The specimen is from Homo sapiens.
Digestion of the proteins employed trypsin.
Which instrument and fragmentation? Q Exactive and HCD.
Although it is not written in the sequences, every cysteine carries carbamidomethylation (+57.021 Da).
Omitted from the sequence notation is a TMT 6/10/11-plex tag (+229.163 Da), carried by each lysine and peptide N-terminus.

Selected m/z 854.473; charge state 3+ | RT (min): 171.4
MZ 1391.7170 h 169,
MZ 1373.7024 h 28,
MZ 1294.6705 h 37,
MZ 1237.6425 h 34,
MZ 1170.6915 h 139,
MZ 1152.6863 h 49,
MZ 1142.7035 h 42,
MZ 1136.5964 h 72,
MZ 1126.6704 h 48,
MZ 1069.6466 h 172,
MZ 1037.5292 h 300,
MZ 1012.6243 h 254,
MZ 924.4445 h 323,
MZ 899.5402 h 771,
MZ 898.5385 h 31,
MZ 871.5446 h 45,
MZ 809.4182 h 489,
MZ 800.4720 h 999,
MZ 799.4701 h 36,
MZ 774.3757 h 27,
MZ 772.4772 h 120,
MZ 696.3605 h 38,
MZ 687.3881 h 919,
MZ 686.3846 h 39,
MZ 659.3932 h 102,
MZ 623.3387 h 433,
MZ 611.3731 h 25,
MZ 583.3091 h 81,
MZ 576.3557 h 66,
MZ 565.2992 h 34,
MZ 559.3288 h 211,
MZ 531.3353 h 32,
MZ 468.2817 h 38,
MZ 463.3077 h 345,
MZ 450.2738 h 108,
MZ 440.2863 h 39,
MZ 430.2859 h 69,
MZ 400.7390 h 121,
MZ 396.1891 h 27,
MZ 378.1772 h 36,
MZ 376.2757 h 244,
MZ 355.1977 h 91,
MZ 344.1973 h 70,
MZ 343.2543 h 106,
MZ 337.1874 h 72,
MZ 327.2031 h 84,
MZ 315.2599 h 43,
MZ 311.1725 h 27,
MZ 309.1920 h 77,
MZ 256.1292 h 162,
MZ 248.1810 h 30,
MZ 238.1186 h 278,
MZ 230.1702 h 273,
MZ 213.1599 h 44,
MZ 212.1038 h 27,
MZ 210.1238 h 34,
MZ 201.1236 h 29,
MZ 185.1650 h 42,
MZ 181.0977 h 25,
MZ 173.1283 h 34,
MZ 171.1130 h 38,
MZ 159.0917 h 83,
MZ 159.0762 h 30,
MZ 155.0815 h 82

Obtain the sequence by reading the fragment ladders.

Precursor (3+) at m/z 854.473: neutral mass 2560.397 Da.

y series (read from the C-terminus; start 19.018, water plus a proton):
y1 376.2757: +357.2579 = K(+229.16)
y2 463.3077: +87.0320 = S
y3 623.3387: +160.0310 = C(+57.02)
y4 809.4182: +186.0795 = W
y5 924.4445: +115.0263 = D
y6 1037.5292: +113.0847 = L/I
y7 1136.5964: +99.0672 = V
y8 1237.6425: +101.0461 = T
y9 1294.6705: +57.0280 = G
y10 1391.7170: +97.0465 = P
Subtracting the last y ion from MH+: 1169.69 = a stretch that the mass alone does not identify

From the N-terminus, the b series, with one proton (1.007) as its origin:
b1 343.2543: +342.2470 = L/I with the terminal +229.16
b2 430.2859: +87.0316 = S
b3 559.3288: +129.0429 = E
b4 687.3881: +128.0593 = Q
b5 800.4720: +113.0839 = L/I
b6 899.5402: +99.0682 = V
b7 1012.6243: +113.0841 = L/I
b8 1069.6466: +57.0223 = G
b9 1170.6915: +101.0449 = T

This spectrum was matched to ISEQIVIGTPGTVLDWCSK, which has a computed mass of 2560.398 Da. The masses do not tell L from I, so that choice is not read from the ladders.

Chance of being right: 99%
Interpreted peaks: y(1) = 376.2757, y(2) = 463.3077, y(3) = 623.3387, y(4) = 809.4182, y(5) = 924.4445, y(6) = 1037.5292, y(7) = 1136.5964, y(8) = 1237.6425, y(9) = 1294.6705, y(10) = 1391.7170, y(10)^2+ = 696.3605, b(1) = 343.2543, b(2) = 430.2859, b(3) = 559.3288, b(4) = 687.3881, b(5) = 800.4720, b(6) = 899.5402, b(7) = 1012.6243, b(8) = 1069.6466, b(9) = 1170.6915, y(10)-18 = 1373.7024, b(9)-18 = 1152.6863, a(1) = 315.2599, a(3) = 531.3353, a(4) = 659.3932, a(5) = 772.4772, a(6) = 871.5446, a(9) = 1142.7035, internal PG = 155.0815, internal GT = 159.0762, internal IG = 171.1130, internal TV-28 = 173.1283, internal IV-28 = 185.1650, internal TV = 201.1236, internal IV = 213.1599, internal GTP-18 = 238.1186, internal GTP = 256.1292, internal PGTV = 355.1977, internal PGTVL = 468.2817, internal PGTVLD = 583.3091, imm. W = 159.0917, whole tag = 230.1702